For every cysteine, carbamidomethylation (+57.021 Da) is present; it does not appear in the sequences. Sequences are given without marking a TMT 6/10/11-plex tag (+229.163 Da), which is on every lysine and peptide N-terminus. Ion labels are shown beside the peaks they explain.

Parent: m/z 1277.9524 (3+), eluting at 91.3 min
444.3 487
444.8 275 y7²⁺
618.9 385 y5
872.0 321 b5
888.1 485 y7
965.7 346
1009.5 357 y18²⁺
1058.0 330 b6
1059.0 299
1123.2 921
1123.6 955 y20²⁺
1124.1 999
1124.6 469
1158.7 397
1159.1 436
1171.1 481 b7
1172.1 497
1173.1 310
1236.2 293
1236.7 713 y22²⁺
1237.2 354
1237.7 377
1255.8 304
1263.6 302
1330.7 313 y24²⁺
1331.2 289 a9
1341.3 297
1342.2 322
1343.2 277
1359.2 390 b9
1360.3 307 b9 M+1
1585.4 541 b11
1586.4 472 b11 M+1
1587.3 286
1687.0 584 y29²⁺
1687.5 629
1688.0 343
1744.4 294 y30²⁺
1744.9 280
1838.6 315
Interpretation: NDYSYWLSTPEPMPMSMAPITGEN[+0.9840]IRPFISR via the M+1 peak
Match confidence: likely
Runners-up: N[+0.9840]DYSYWLSTPEPMPMSMAPITGEN[+0.9840]IRPFISR - long shot
The extra dalton could be deamidation or an isotope peak.
Source protein: Collagen alpha-1(IV) chain (COL4A1, P02462); Protein positions: 1517-1547; Protein's organism: Homo sapiens; Measured neutral mass: 3830.835 Da (M+1 peak)

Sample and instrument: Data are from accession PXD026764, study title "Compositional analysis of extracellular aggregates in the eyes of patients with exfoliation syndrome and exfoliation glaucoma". The biological material was derived from Homo sapiens. Lens capsule and aqueous humor from cataract surgery patients with exfoliation syndrome or exfoliation glaucoma were compared with cataract controls using TMT proteomics. The aim was to define the composition of exfoliation material and find biomarkers. The sample: material: lens capsule; fraction: 29% acetonitrile elution step. Proteins were cut into peptides with trypsin. The peptide ions were fragmented by CID; the mass spectrometer was Orbitrap Fusion. Fragment masses are of low resolution, good to about 0.5 m/z.